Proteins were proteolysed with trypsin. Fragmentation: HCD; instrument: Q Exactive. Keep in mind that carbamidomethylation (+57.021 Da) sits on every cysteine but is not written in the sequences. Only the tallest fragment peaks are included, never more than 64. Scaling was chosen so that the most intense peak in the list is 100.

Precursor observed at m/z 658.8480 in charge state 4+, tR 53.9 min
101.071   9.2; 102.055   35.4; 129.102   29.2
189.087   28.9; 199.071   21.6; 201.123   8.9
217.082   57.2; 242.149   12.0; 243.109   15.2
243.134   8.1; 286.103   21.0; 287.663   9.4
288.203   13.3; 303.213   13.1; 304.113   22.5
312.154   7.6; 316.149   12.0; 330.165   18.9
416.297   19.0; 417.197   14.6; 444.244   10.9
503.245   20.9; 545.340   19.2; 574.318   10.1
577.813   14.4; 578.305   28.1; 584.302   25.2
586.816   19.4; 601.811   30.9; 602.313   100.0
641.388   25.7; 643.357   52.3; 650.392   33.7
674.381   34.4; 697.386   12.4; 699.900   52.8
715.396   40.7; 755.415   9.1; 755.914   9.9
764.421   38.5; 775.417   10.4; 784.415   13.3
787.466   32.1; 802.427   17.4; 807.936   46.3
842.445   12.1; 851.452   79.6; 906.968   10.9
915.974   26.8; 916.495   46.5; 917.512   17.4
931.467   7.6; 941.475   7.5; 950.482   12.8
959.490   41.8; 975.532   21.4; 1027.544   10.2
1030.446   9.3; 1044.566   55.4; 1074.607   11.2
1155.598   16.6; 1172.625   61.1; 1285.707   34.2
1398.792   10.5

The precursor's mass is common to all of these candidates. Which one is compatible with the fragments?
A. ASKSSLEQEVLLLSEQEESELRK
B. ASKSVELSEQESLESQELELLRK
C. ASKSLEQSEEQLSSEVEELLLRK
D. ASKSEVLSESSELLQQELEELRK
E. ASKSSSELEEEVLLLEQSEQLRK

D (ASKSEVLSESSELLQQELEELRK). Matches among the b and y ions: 12 for A, 9 for B, 2 for C, 22 for D and 2 for E.

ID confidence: very strong
Peak annotations: 101.071 -> imm(Q), 102.055 -> imm(E), 129.102 -> y1-H2O, 189.087 -> int(SE-CO), 199.071 -> int(SE-H2O), 201.123 -> int(LS), 217.082 -> int(SE), 242.149 -> int(LQ), 243.134 -> int(EL), 286.103 -> int(SES-H2O), 303.213 -> y2, 304.113 -> int(SES), 312.154 -> int(LSE-H2O), 316.149 -> int(SEV), 330.165 -> int(LSE), 416.297 -> y3, 417.197 -> int(LSES), 444.244 -> int(KSEV), 503.245 -> b5, 545.340 -> y4, 574.318 -> a6, 577.813 -> y9-H2O(2+), 578.305 -> y9-NH3(2+), 584.302 -> b6-H2O, 586.816 -> y9(2+), 602.313 -> b6, 643.357 -> y10(2+), 674.381 -> y5, 697.386 -> b7-H2O, 699.900 -> y11(2+), 715.396 -> b7, 755.415 -> y12-H2O(2+), 755.914 -> y12-NH3(2+), 764.421 -> y12(2+), 784.415 -> b8-H2O, 787.466 -> y6, 802.427 -> b8, 807.936 -> y13(2+), 842.445 -> y14-H2O(2+), 851.452 -> y14(2+), 906.968 -> y15-H2O(2+), 915.974 -> y15(2+), 931.467 -> b9, 950.482 -> y16-H2O(2+), 959.490 -> y16(2+), 1027.544 -> y8-NH3, 1044.566 -> y8, 1155.598 -> y9-NH3, 1172.625 -> y9, 1285.707 -> y10, 1398.792 -> y11